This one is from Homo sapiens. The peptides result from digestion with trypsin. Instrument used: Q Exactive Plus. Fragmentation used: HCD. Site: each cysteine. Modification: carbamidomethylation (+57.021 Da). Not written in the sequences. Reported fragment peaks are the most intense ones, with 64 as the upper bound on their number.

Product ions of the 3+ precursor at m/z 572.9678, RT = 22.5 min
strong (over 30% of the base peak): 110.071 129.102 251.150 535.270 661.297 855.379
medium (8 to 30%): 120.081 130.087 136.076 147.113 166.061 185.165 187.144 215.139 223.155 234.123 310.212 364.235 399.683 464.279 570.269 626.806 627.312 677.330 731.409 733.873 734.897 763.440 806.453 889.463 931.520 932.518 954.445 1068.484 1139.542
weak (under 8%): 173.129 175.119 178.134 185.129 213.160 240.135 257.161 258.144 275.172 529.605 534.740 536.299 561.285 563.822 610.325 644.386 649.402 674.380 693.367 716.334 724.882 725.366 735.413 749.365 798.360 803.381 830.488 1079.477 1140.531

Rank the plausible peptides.
LHLTLANVGHPCEQK
ID confidence: 0.99

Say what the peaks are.
110.07 -> immonium H | 129.10 -> y1-H2O | 130.09 -> y1-NH3 | 147.11 -> y1 | 185.13 -> internal-LA | 187.14 -> internal-LT-CO | 215.14 -> internal-LT | 223.16 -> a2 | 251.15 -> b2 | 257.16 -> y2-H2O | 258.14 -> y2-NH3 | 275.17 -> y2 | 364.24 -> b3 | 399.68 -> y6^2 | 534.74 -> y9^2 | 535.27 -> y14^3 | 570.27 -> y10^2 | 626.81 -> y11^2 | 627.31 -> y11^2 M+1 | 649.40 -> b6 | 661.30 -> y5 | 677.33 -> y12^2 | 724.88 -> y13-H2O^2 | 725.37 -> y13-NH3^2 | 733.87 -> y13^2 | 763.44 -> b7 | 798.36 -> y6 | 855.38 -> y7 | 954.45 -> y8 | 1068.48 -> y9 | 1139.54 -> y10